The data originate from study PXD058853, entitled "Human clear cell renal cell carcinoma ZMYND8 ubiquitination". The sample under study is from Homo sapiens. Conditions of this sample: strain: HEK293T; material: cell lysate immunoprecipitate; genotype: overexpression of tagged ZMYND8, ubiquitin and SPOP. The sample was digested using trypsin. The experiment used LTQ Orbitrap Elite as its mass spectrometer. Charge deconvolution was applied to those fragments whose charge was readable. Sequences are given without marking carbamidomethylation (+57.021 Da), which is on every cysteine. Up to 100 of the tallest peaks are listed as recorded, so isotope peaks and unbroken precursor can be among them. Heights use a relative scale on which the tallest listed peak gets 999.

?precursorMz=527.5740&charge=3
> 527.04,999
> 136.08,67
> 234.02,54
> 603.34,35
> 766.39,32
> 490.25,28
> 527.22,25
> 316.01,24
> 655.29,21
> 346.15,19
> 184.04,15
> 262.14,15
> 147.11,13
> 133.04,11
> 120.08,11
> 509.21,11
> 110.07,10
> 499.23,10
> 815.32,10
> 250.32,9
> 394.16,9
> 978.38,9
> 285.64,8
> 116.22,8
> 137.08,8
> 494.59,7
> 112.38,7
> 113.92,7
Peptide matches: {"MHDTIGCYLDIDK": 0.99}
PTMs: only the fixed ones
Calculated mass: 1579.7011 Da
Precursor mass error: -0.6 ppm
Bonds covered: 6 of 12
Source protein: ATP-dependent RNA helicase DDX1 (DDX1, Q92499)
Protein's organism: Homo sapiens
Precursor neutral mass: 1579.700 Da
Peak assignments:
  147.11 y1 +K
  262.14 y2 +D
  490.25 y4 +DI
  603.34 y5 +L
  766.39 y6 +Y
  655.29 b6
  815.32 b7 +C
  978.38 b8 +Y
  110.07 immonium H
  133.04 immonium C(cam)
  136.08 immonium Y
  137.08 immonium Y M+1